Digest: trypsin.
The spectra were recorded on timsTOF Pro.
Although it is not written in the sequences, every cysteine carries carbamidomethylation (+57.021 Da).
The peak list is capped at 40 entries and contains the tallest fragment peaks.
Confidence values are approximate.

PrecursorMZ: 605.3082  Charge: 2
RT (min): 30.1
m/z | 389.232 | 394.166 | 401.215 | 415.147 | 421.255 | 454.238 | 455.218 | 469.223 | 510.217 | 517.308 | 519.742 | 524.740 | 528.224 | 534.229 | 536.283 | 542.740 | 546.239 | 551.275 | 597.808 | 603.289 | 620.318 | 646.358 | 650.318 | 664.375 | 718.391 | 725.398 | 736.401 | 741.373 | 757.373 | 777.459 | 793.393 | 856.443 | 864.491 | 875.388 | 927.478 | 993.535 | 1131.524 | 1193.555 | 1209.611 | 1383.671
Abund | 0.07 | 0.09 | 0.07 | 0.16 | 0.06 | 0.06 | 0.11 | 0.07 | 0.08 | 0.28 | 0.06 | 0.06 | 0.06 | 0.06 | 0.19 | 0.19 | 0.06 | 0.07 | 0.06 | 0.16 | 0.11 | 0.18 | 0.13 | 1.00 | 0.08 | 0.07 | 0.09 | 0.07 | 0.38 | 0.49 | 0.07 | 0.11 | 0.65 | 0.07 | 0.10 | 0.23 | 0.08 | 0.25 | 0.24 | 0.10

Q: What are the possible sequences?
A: DTESLFVDRK
Confidence: 0.99

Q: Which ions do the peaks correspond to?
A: 517.308 y4, 664.375 y5, 777.459 y6, 389.232 y6++, 864.491 y7, 993.535 y8, 546.239 b5, 401.215 y3-NH3, 415.147 b4-H2O, 528.224 b5-H2O, 1209.611 prec